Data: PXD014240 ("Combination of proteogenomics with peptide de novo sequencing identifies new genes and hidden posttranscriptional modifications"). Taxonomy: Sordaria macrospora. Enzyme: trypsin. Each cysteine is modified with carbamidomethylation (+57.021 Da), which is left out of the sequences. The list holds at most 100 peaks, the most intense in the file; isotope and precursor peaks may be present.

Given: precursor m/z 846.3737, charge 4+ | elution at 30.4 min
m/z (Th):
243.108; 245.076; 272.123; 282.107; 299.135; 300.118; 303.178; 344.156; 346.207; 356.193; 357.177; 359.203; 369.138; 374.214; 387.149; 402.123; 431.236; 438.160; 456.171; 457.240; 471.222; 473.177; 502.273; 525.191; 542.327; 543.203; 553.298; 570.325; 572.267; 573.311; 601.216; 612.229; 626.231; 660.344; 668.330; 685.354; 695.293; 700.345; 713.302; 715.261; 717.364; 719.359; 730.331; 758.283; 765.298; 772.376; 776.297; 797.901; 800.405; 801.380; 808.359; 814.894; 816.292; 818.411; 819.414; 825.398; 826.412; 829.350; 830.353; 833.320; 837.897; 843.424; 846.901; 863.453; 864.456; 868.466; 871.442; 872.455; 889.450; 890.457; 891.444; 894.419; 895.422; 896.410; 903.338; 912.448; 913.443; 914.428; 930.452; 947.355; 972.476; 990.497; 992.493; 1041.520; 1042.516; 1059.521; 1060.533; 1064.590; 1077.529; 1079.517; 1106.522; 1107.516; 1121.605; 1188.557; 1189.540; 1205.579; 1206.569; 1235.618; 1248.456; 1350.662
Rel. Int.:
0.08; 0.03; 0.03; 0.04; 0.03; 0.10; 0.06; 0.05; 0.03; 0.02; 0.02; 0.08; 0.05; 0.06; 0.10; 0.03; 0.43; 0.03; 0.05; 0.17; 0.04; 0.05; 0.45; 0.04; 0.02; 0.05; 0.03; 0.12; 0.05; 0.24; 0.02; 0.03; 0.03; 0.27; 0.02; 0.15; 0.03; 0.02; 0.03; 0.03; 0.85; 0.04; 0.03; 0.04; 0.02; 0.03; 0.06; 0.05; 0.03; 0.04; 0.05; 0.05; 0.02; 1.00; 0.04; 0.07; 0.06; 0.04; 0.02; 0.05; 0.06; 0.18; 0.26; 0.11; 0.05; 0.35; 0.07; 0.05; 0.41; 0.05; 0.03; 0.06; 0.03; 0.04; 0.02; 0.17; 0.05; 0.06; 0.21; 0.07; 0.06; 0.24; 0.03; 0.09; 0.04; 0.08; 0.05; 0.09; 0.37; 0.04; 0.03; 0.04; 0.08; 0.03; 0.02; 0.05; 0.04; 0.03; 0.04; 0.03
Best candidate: ITNQLDSASPSDSSSTNGGGDDAQSTATGSAAGAQR
Assignment confidence: very high, 99%
Mods: none
Formula: C130H212N44O62
Calculated monoisotopic mass: 3381.4789 Da
Precursor mass error: -3.9 ppm
Cleavages seen: 18 of 35
Source protein: Trafficking protein particle complex subunit 6B (SMACR_07105, A0A8S8ZRC0)
Protein's organism: Sordaria macrospora
Neutral mass: 3381.466 Da
Order not fixed by the main ion series: I1-Q4, P10-A23, Q35-R36
Marked peaks: int NQ 243.108 | int SPS 272.123 | int PSD-H2O 282.107 | int PSD 300.118 | y2+ 303.178 | int TNQ 344.156 | int NQL 356.193 | int QLD 357.177 | y3+ 374.214 | int SPSD 387.149 | y4+ 431.236 | b4+ 457.240 | int NQLD 471.222 | y5+ 502.273 | a5+ 542.327 | b5-NH3+ 553.298 | b5+ 570.325 | y6+ 573.311 | y7+ 660.344 | b6-NH3+ 668.330 | b6+ 685.354 | y8-NH3+ 700.345 | y8+ 717.364 | b7+ 772.376 | y9-H2O+ 800.405 | y9-NH3+ 801.380 | y9+ 818.411 | y9+ isotope 819.414 | b8+ 843.424 | y10-H2O+ 871.442 | y10+ 889.450 | y10+ isotope 890.457 | b9-H2O+ 912.448 | b9-H2O+ isotope 913.443 | b9+ 930.452 | y11-H2O+ 972.476 | y11+ 990.497 | y12-H2O+ 1059.521 | y12-H2O+ isotope 1060.533 | y12+ 1077.529 | y13-NH3+ 1188.557 | y13+ 1205.579